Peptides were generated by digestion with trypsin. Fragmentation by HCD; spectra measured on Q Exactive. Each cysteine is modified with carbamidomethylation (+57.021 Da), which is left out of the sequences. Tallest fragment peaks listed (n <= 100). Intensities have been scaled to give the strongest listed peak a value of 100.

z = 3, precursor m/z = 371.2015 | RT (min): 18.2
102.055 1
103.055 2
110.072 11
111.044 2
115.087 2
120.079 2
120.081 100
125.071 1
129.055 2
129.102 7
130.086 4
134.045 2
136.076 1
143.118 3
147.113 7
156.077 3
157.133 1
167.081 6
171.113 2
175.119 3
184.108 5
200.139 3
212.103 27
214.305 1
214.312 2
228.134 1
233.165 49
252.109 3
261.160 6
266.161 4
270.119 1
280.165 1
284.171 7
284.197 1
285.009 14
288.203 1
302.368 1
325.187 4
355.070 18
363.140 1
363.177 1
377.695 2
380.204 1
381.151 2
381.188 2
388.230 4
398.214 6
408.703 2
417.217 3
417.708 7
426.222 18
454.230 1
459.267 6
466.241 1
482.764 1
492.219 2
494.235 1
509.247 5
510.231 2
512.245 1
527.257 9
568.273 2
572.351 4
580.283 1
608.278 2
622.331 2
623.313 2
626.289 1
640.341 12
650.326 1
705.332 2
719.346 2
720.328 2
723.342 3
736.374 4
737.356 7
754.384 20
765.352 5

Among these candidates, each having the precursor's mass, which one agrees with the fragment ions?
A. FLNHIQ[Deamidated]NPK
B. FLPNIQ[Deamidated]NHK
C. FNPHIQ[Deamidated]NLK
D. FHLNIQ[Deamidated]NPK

Candidate B. A count of matched b and y ions gives 6 for A, 10 for B, 2 for C and 5 for D.

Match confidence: 99%
Assigned peaks: 110.072 -> H immonium, 120.081 -> F immonium, 129.102 -> y1-H2O, 130.086 -> y1-NH3, 147.113 -> y1, 184.108 -> internal-PN-CO, 200.139 -> internal-NI-CO, 212.103 -> internal-PN, 228.134 -> internal-NI, 233.165 -> a2, 252.109 -> internal-NH, 261.160 -> b2, 266.161 -> y2-H2O, 284.171 -> y2, 325.187 -> internal-LPN, 377.695 -> y6(2+), 380.204 -> y3-H2O, 381.151 -> internal-Q[Deamidated]NH, 381.188 -> y3-NH3, 398.214 -> y3, 417.708 -> y7-NH3(2+), 426.222 -> y7(2+), 454.230 -> internal-PNIQ[Deamidated], 482.764 -> y8(2+), 494.235 -> internal-IQ[Deamidated]NH, 509.247 -> y4-H2O, 510.231 -> y4-NH3, 527.257 -> y4, 568.273 -> internal-PNIQ[Deamidated]N, 623.313 -> y5-NH3, 640.341 -> y5, 705.332 -> internal-PNIQ[Deamidated]NH, 737.356 -> y6-NH3, 754.384 -> y6